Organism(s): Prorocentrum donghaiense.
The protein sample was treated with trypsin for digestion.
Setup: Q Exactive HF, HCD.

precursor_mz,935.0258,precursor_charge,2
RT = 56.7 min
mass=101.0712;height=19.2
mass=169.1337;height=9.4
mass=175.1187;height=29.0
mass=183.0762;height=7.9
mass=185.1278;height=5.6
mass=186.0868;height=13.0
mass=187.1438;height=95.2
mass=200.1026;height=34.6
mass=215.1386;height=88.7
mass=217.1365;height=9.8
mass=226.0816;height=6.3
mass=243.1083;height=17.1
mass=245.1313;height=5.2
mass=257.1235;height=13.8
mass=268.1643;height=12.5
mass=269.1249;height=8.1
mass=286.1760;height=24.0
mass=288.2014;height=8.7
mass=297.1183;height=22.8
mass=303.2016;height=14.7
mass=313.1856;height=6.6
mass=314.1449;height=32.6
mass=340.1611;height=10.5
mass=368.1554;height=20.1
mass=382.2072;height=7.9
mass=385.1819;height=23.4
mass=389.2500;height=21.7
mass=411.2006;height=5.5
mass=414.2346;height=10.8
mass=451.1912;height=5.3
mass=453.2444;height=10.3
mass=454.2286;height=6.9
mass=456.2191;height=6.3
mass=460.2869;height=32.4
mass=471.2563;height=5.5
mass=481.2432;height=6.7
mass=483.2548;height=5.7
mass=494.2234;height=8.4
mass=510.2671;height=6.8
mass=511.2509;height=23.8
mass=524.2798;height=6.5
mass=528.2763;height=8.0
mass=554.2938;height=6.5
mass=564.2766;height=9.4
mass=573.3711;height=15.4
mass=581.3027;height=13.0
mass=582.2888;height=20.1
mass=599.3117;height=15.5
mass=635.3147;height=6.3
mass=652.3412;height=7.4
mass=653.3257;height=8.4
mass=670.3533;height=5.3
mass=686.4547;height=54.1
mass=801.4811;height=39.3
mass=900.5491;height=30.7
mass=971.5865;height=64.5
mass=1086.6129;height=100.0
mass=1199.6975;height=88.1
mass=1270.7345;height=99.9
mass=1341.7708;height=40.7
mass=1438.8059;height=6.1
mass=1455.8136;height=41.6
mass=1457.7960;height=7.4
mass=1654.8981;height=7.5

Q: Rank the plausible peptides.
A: TLAQNAALDAVDLLATLR - confident

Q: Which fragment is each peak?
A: 101.0712 [imm(Q)]; 175.1187 [y1]; 185.1278 [internal LA]; 186.0868 [internal NA]; 187.1438 [a2]; 200.1026 [internal AQ]; 215.1386 [b2]; 243.1083 [internal QN]; 257.1235 [internal NAA]; 268.1643 [b3-H2O]; 286.1760 [b3]; 288.2014 [y2]; 313.1856 [internal LAQ]; 314.1449 [internal AQN]; 385.1819 [internal AQNA]; 389.2500 [y3]; 414.2346 [b4]; 460.2869 [y4]; 510.2671 [b5-H2O]; 511.2509 [b5-NH3]; 528.2763 [b5]; 573.3711 [y5]; 581.3027 [b6-H2O]; 582.2888 [b6-NH3]; 599.3117 [b6]; 652.3412 [b7-H2O]; 653.3257 [b7-NH3]; 670.3533 [b7]; 686.4547 [y6]; 801.4811 [y7]; 900.5491 [y8]; 971.5865 [y9]; 1086.6129 [y10]; 1199.6975 [y11]; 1270.7345 [y12]; 1341.7708 [y13]; 1455.8136 [y14]; 1654.8981 [y16]

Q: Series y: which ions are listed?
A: y1, y2, y3, y4, y5, y6, y7, y8, y9, y10, y11, y12, y13, y14 and y16.